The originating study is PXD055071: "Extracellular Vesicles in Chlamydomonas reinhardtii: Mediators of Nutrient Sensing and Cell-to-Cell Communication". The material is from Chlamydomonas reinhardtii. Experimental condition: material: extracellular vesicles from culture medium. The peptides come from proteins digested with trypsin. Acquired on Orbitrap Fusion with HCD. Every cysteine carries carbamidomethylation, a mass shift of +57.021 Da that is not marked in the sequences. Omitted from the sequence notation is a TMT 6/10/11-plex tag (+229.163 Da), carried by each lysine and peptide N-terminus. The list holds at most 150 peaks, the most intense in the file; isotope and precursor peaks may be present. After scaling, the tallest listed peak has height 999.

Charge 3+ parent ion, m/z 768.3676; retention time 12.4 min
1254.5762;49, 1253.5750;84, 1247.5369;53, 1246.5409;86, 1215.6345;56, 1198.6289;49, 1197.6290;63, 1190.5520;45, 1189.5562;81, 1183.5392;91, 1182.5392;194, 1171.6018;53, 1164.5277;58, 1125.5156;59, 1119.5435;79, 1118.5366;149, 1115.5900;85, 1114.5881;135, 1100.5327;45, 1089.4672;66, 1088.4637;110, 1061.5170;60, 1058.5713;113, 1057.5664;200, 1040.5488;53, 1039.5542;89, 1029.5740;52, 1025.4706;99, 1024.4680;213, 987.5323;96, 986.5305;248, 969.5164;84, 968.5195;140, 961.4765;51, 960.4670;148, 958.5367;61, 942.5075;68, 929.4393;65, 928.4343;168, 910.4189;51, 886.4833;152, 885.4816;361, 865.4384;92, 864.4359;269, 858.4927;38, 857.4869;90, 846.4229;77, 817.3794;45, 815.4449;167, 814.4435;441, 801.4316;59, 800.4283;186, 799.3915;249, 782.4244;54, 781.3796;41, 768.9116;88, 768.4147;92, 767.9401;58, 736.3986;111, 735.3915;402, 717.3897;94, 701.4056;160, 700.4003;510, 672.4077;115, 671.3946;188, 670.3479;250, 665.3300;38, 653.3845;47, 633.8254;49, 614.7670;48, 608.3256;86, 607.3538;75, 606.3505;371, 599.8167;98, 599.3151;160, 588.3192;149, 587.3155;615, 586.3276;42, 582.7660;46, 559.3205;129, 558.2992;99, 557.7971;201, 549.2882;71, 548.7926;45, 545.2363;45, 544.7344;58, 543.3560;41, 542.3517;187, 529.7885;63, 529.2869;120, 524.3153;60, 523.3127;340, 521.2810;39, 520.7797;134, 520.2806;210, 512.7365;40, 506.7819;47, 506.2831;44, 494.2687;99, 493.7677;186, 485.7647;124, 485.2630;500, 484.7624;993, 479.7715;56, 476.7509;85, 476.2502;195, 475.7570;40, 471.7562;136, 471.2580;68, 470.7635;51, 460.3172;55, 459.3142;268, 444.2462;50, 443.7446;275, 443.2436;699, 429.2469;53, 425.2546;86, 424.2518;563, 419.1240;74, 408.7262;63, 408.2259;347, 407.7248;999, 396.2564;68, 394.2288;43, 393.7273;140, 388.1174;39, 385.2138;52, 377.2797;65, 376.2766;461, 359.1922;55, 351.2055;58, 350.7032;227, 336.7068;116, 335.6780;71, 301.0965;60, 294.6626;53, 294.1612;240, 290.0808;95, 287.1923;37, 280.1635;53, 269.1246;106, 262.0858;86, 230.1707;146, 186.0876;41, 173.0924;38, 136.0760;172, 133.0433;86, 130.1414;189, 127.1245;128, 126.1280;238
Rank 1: GHYLNATAGTCEEM(ox)M(ox)K, high, 99%
Elemental formula: C90[13C]8H157N23[15N]2O32S3; Precursor error: +0.5 ppm; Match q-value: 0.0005; Protein's organism: Chlamydomonas reinhardtii; Neutral mass: 2302.081 Da; Stretches of unproven order: none
Annotated peaks: 126.1280 -> reporter ion, 127.1245 -> reporter ion, 130.1414 -> reporter ion, 133.0433 -> imm(C(cam)), 136.0760 -> imm(Y), 173.0924 -> AT internal, 186.0876 -> NA internal, 230.1707 -> whole tag, 262.0858 -> TC internal, 287.1923 -> b1, 290.0808 -> CE internal, 294.1612 -> b3(2+), 294.6626 -> b3(2+)+i, 335.6780 -> y3(2+), 350.7032 -> b4(2+), 351.2055 -> b4(2+)+i, 376.2766 -> y1, 377.2797 -> y1+i, 396.2564 -> a2, 407.7248 -> b5(2+), 408.2259 -> b5(2+)+i, 408.7262 -> b5(2+)+2i, 419.1240 -> CEE internal, 424.2518 -> b2, 425.2546 -> b2+i, 443.2436 -> b6(2+), 443.7446 -> b6(2+)+i, 444.2462 -> b6(2+)+2i, 459.3142 -> y2-CH4SO, 460.3172 -> y2-CH4SO+i, 484.7624 -> b7-H2O(2+), 485.2630 -> b7-H2O(2+)+i, 485.7647 -> b7-H2O(2+)+2i, 493.7677 -> b7(2+), 494.2687 -> b7(2+)+i, 506.2831 -> y2-NH3, 512.7365 -> y6-CH4SO(2+), 520.2806 -> b8-H2O(2+), 520.7797 -> b8-H2O(2+)+i, 521.2810 -> b8-H2O(2+)+2i, 523.3127 -> y2, 524.3153 -> y2+i, 529.2869 -> b8(2+), 529.7885 -> b8(2+)+i, 544.7344 -> y6(2+), 545.2363 -> y6(2+)+i, 548.7926 -> b9-H2O(2+), 549.2882 -> b9-NH3(2+), 557.7971 -> b9(2+), 558.2992 -> b9(2+)+i, 559.3205 -> a3, 587.3155 -> b3, 588.3192 -> b3+i, 599.3151 -> b10-H2O(2+), 599.8167 -> b10-H2O(2+)+i, 606.3505 -> y3-CH4SO, 607.3538 -> y3-CH4SO+i, 608.3256 -> b10(2+), 614.7670 -> y8-H2O(2+), 670.3479 -> y3, 672.4077 -> a4, 700.4003 -> b4, 701.4056 -> b4+i, 735.3915 -> y4-CH4SO, 736.3986 -> y4-CH4SO+i, 781.3796 -> y4-H2O, 799.3915 -> y4, 814.4435 -> b5, 815.4449 -> b5+i, 817.3794 -> b13(2+), 857.4869 -> a6, 858.4927 -> a6+i, 864.4359 -> y5-CH4SO, 865.4384 -> y5-CH4SO+i, 885.4816 -> b6, 886.4833 -> b6+i, 910.4189 -> y5-H2O, 928.4343 -> y5, 929.4393 -> y5+i, 958.5367 -> a7, 968.5195 -> b7-H2O, 969.5164 -> b7-H2O+i, 986.5305 -> b7, 987.5323 -> b7+i, 1024.4680 -> y6-CH4SO, 1025.4706 -> y6-CH4SO+i, 1029.5740 -> a8, 1039.5542 -> b8-H2O, 1040.5488 -> b8-H2O+i, 1057.5664 -> b8, 1058.5713 -> b8+i, 1088.4637 -> y6, 1089.4672 -> y6+i, 1114.5881 -> b9, 1115.5900 -> b9+i, 1125.5156 -> y7-CH4SO, 1182.5392 -> y8-CH4SO, 1183.5392 -> y8-CH4SO+i, 1197.6290 -> b10-H2O, 1198.6289 -> b10-H2O+i, 1215.6345 -> b10, 1246.5409 -> y8, 1247.5369 -> y8+i, 1253.5750 -> y9-CH4SO, 1254.5762 -> y9-CH4SO+i